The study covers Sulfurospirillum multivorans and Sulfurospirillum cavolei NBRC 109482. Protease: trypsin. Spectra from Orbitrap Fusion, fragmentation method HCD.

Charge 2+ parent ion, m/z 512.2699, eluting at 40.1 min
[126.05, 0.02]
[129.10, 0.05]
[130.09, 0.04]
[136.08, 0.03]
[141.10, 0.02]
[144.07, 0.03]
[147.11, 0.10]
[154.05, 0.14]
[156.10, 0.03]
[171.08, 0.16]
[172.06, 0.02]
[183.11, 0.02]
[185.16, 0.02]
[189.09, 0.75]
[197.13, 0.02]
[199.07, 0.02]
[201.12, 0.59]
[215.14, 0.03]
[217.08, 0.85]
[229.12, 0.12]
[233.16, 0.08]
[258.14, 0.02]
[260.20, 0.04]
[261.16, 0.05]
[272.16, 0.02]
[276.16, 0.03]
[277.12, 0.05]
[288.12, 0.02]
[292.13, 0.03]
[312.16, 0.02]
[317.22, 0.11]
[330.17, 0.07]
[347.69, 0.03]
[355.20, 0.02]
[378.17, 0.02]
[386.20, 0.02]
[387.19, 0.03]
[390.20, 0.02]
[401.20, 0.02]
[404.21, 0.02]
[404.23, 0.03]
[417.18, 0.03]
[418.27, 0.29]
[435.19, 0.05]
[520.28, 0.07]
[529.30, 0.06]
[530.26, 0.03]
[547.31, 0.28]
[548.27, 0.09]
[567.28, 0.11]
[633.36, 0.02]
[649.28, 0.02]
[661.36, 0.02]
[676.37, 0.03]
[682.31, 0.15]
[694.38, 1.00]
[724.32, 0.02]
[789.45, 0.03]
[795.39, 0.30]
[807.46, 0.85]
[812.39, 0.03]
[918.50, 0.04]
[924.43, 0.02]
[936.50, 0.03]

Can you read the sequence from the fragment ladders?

Given a precursor m/z of 512.2699 and a charge of 2+, the neutral mass equals 1022.525 Da.

y series, read from the C-terminus, beginning at water plus a proton (19.018):
y1 147.11: +128.09 = K
y2 260.20: +113.09 = L/I
y3 317.22: +57.02 = G
y4 418.27: +101.05 = T
y5 547.31: +129.04 = E
y6 694.38: +147.07 = F
y7 807.46: +113.08 = L/I
y8 936.50: +129.04 = E
MH+ - last y ion: 87.03 = S

The b ladder begins at 1.007 (a proton) and is read from the N-terminus:
b2 217.08: +216.07 = a mass that would fit D + T, or E + S
b3 330.17: +113.09 = L/I

The peptide that matches is SEIFETGIK, with a calculated mass of 1022.528 Da. The steps do not tell L from I, so the letters chosen there are not shown by the ladders.

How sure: 99%
Peaks accounted for:
694.38: y6+
217.08: b2+
807.46: y7+
189.09: a2+
201.12: y4-NH3++
418.27: y4+
547.31: y5+
317.22: y3+
147.11: y1+
233.16: int IF-CO
330.17: b3+
529.30: y5-H2O+
435.19: int FETG
277.12: int FE
129.10: y1-H2O+
261.16: int IF
130.09: y1-NH3+
918.50: y8-H2O+
260.20: y2+
676.37: y6-H2O+
404.23: y7++
789.45: y7-H2O+
936.50: y8+
347.69: y6++
390.20: int EIF
288.12: int ETG
401.20: int ETGI
378.17: int FET
199.07: b2-H2O+
272.16: int TGI
312.16: b3-H2O+